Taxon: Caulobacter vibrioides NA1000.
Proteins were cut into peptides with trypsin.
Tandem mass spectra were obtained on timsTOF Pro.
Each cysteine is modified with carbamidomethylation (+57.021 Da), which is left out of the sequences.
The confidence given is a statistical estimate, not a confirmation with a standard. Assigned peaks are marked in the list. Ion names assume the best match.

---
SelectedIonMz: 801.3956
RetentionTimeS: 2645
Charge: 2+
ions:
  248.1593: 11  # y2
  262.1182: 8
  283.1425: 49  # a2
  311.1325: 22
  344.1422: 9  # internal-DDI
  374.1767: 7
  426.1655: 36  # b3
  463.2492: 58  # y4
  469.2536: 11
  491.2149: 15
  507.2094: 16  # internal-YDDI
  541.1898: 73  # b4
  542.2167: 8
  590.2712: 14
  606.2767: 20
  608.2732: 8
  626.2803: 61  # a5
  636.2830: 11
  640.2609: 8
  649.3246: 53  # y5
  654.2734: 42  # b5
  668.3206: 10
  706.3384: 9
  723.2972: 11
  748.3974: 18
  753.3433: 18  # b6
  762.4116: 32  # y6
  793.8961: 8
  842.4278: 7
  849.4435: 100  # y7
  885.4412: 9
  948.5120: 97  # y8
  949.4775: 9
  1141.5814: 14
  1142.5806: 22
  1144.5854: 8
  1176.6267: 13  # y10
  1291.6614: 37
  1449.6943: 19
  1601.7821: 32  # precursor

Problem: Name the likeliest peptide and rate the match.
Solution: FYDDIVSLWSQTK
Conf.: very high, 99%

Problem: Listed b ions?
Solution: b3, b4, b5 and b6.